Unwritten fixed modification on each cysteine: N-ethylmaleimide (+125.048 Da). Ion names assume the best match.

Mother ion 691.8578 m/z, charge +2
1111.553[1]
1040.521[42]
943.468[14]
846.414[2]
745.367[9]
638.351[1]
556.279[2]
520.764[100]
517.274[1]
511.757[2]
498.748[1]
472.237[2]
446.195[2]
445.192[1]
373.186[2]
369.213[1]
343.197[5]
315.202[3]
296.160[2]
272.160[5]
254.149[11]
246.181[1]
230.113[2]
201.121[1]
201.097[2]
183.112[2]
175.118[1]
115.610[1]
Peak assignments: y1 175.12, y5 517.27, y7 745.37, y7++ 373.19, y8 846.41, y9 943.47, y9++ 472.24, y10 1040.52, y10++ 520.76, y11 1111.55, y11++ 556.28, b2 201.12, b3 272.16, b4 343.20, b7 638.35, y10-H2O++ 511.76, b2-H2O 183.11, b3-H2O 254.15, a4 315.20, int SAA 230.11, int PPT 296.16
ID: LSAAPPTPMSPASR
Confidence: high, 99%
Precursor mass error: -1.0 ppm; Backbone bonds with an ion: 8 of 13; Observed mass: 1381.701 Da

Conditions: Species in the dataset: Yarrowia lipolytica and Rhodotorula toruloides. Sample details: strain: IFO0880; material: cells; method: label-free data-dependent acquisition, Orbitrap Fusion Lumos. Proteolysis: trypsin. Fragmentation was carried out by HCD.